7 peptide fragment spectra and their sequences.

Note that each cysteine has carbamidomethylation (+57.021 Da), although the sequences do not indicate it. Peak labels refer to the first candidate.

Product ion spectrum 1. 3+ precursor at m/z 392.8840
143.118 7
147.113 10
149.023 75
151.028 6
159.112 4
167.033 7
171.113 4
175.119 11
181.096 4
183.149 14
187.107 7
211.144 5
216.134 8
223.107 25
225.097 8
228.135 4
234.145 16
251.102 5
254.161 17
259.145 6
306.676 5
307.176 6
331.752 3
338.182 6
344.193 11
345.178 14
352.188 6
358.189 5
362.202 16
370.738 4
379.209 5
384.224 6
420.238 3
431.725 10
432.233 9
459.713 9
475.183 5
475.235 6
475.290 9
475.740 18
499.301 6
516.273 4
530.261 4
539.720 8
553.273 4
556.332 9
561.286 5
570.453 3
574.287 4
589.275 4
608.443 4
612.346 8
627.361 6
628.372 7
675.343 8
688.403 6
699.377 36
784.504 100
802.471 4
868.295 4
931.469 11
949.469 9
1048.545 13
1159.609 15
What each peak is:
147.11,y1
211.14,b2-NH3
216.13,y2-H2O
234.15,y2
306.68,y5(2+)
338.18,SHI internal
344.19,y3-H2O
345.18,y3-NH3
362.20,y3
379.21,HIQ internal
431.73,y7(2+)
475.24,y8(2+)
475.29,y4
612.35,y5
699.38,y6
931.47,y8-H2O
949.47,y8
1048.55,y9
Suggested sequence: KVSYSHIQSK
Estimated confidence: 99%
Formula: C52H85N15O16
Bonds covered: 9 of 9
From protein: Microtubule-associated protein 4 (MAP4, P27816)
Taxon: Homo sapiens

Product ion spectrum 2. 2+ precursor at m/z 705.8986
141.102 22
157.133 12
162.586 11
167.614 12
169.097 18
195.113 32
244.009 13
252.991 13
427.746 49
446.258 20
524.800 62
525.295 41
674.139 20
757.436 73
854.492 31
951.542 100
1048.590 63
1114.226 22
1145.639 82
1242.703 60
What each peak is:
141.10,a2
169.10,b2
195.11,PP internal
427.75,y8(2+)
524.80,y10(2+)
757.44,y7
854.49,y8
951.54,y9
1048.59,y10
1145.64,y11
1242.70,y12
Suggested sequence: APPPPPPPPPPPPR
Estimated confidence: 90%
Formula: C69H103N17O15
Bonds covered: 6 of 13
From protein: Isoform 2 of Synaptopodin (SYNPO, Q8N3V7-2)
Taxon: Homo sapiens

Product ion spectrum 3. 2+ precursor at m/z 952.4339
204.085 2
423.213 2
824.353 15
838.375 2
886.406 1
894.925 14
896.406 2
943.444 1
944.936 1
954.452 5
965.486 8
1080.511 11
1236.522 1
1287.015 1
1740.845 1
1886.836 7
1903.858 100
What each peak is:
824.35,y7
838.38,y14(2+)
886.41,y15-NH3(2+)
894.93,y15(2+)
943.44,p-H2O(2+)
965.49,b8
1080.51,b9
1236.52,y11
1903.86,p
Suggested sequence: DLPWRPAEDGHSHACR
Estimated confidence: 90%
Formula: C80H118N28O25S
Bonds covered: 5 of 15
From protein: Laminin subunit beta-2 (LAMB2, P55268)
Taxon: Homo sapiens

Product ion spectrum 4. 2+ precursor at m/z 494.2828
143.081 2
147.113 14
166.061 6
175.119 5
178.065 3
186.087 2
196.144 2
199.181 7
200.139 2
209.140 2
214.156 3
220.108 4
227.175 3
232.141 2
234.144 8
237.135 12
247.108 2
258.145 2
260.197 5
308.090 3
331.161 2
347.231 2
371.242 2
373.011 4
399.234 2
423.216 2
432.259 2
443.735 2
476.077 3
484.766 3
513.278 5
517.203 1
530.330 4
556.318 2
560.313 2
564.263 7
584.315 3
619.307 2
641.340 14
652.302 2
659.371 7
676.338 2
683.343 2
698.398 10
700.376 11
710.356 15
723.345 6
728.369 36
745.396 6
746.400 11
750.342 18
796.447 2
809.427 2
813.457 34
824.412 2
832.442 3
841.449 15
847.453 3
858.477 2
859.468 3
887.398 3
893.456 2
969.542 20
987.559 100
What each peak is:
147.11,y1
258.15,GSL internal
260.20,y2
347.23,y3
371.24,a3
399.23,b3
513.28,b4
556.32,a5
584.32,b5
641.34,b6
700.38,a7
710.36,b7-H2O
728.37,b7
813.46,a8
841.45,b8
987.56,p
Suggested sequence: RLENAGSLK
Estimated confidence: 99%
Formula: C41H74N14O14
Bonds covered: 6 of 8
From protein: Myosin light chain kinase, smooth muscle (MYLK, Q15746)
Taxon: Homo sapiens
Probable co-eluting peptide: AATSEGVQVK/2 at m/z 495.27, with b2 143.08, b4 331.16, y5 530.33, y6 659.37, y7 746.40, y8 847.45

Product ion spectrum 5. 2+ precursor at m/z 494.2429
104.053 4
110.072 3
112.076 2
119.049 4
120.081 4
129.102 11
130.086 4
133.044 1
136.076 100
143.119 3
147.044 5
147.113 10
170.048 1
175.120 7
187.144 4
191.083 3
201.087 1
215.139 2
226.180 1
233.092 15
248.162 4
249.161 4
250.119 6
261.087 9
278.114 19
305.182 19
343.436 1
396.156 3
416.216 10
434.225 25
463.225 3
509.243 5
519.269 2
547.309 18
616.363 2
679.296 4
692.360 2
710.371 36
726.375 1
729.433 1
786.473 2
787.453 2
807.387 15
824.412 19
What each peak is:
129.10,y1-H2O
130.09,y1-NH3
136.08,imm. Y
147.11,y1
248.16,y2
250.12,a2
261.09,b2-NH3
278.11,b2
305.18,y3
416.22,y4-H2O
434.23,y4
547.31,y5
692.36,y6-H2O
710.37,y6
807.39,y7-NH3
824.41,y7
Suggested sequence: YNYIEGTK
Estimated confidence: 99%
Formula: C45H66N10O15
Bonds covered: 7 of 7
From protein: Cytosolic non-specific dipeptidase (CNDP2, Q96KP4)
Taxon: Homo sapiens

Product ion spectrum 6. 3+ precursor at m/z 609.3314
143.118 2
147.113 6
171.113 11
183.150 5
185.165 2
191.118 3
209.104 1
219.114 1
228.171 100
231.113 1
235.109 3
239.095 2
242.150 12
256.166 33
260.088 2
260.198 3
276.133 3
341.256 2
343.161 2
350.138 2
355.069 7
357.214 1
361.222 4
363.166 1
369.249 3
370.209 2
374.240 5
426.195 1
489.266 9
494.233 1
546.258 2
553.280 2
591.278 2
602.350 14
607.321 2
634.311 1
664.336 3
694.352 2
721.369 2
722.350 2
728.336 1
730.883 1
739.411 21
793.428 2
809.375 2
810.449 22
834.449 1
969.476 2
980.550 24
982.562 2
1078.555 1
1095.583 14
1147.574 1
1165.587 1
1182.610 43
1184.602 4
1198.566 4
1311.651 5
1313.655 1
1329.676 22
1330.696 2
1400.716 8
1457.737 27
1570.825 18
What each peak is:
147.11,y1
228.17,a3
256.17,b3
260.20,y2
363.17,QSF internal
370.21,b4
1570.83,y13
Suggested sequence: IAANIYNKQSFTQSLK
Estimated confidence: 90%
Formula: C82H132N22O25
Bonds covered: 4 of 15
From protein: Kinesin-like protein KIF13A (KIF13A, Q9H1H9)
Taxon: Homo sapiens

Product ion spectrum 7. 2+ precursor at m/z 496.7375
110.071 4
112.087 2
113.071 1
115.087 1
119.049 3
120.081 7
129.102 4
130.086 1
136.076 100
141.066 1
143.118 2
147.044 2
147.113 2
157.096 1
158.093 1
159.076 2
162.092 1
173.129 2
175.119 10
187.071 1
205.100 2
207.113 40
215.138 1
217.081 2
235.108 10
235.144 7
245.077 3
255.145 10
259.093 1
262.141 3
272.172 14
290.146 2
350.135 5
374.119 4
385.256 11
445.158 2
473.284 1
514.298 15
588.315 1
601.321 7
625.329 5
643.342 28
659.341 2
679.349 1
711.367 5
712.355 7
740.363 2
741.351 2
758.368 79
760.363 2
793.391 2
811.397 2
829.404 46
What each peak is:
112.09,imm. R-NH3
136.08,imm. Y
158.09,y1-NH3
159.08,AD-CO internal
175.12,y1
187.07,AD internal
207.11,a2
217.08,DE-CO internal
235.11,b2
245.08,DE internal
255.15,y2-NH3
259.09,EE internal
272.17,y2
350.14,b3
374.12,DEE internal
385.26,y3
445.16,ADEE internal
514.30,y4
625.33,y5-H2O
643.34,y5
740.36,y6-H2O
758.37,y6
811.40,y7-H2O
829.40,y7
Suggested sequence: YADEEIPR
Estimated confidence: 99%
Formula: C43H65N11O16
Bonds covered: 7 of 7
From protein: Filamin-B (FLNB, O75369)
Taxon: Homo sapiens

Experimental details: The origin of the sample is Homo sapiens. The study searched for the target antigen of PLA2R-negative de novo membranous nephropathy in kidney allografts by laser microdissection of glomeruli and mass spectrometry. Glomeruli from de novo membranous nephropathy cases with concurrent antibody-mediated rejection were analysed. Protein digestion was performed with trypsin. Tandem mass spectra were obtained on Q Exactive.